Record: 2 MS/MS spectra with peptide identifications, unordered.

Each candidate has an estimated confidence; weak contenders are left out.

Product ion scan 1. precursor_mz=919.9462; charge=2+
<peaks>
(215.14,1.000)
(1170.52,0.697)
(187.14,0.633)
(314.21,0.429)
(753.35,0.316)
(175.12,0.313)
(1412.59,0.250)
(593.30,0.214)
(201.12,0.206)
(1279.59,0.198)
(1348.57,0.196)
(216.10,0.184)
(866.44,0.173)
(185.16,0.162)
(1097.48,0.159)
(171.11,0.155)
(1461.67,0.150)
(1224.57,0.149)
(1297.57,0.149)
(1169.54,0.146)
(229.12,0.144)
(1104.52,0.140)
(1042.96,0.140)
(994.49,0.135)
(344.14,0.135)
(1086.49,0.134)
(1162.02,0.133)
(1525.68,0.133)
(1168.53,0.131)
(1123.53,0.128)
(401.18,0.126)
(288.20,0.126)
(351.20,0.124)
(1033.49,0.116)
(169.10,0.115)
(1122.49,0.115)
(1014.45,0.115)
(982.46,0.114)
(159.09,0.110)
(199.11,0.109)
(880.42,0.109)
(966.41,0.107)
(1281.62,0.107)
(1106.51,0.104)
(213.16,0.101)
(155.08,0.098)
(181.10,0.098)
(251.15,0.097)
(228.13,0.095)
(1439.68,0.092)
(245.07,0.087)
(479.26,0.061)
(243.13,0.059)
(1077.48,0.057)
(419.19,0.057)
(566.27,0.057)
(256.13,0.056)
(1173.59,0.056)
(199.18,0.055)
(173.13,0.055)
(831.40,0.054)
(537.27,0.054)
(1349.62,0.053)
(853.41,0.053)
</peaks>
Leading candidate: TLVLDEADEM(ox)LNQGFK (confidence 99%)
Modifications: oxidation on M10 | Theoretical neutral mass: 1837.8768 Da | Backbone bonds with an ion: 11 of 15 | Stretches of unproven order: T1-L2, M10-L11, G14-K16
Explained peaks:
| m/z | ion |
|---|---|
| 351.20 | y3 |
| 479.26 | y4 |
| 593.30 | y5 |
| 853.41 | y7 |
| 982.46 | y8 |
| 1097.48 | y9 |
| 1168.53 | y10 |
| 1297.57 | y11 |
| 1412.59 | y12 |
| 1525.68 | y13 |
| 215.14 | b2 |
| 314.21 | b3 |
| 1033.49 | y9-CH4SO |
| 187.14 | a2 |

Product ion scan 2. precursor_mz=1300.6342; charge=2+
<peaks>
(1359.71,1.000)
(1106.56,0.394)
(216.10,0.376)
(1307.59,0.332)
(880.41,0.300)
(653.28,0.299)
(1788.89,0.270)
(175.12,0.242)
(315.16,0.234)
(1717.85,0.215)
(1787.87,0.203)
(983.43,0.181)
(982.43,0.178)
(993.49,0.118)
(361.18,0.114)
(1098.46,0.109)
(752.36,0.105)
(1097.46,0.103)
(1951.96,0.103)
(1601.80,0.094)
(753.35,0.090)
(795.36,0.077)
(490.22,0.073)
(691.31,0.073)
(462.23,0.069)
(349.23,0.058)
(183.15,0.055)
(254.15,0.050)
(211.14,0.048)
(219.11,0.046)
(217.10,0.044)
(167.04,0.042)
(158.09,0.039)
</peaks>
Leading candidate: SQVFSTYADNQPGVLIQVYEGER (confidence 99%)
Modifications: none | Theoretical neutral mass: 2599.2554 Da | Backbone bonds with an ion: 14 of 22 | Stretches of unproven order: S1-Q2, S5-Y7, A8-D9, N10-Q11, P12-V14, G21-E22
Explained peaks:
| m/z | ion |
|---|---|
| 175.12 | y1 |
| 361.18 | y3 |
| 490.22 | y4 |
| 653.28 | y5 |
| 752.36 | y6 |
| 880.41 | y7 |
| 993.49 | y8 |
| 1106.56 | y9 |
| 1359.71 | y12 |
| 1601.80 | y14 |
| 1787.87 | y16 |
| 216.10 | b2 |
| 315.16 | b3 |
| 462.23 | b4 |
| 158.09 | y1-NH3 |
| 795.36 | b7-H2O |
| 254.15 | int(PGV) |
| 217.10 | b2 iso1 |
| 1788.89 | y16 iso1 |

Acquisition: Protein digestion was performed with trypsin. Which instrument? Q Exactive.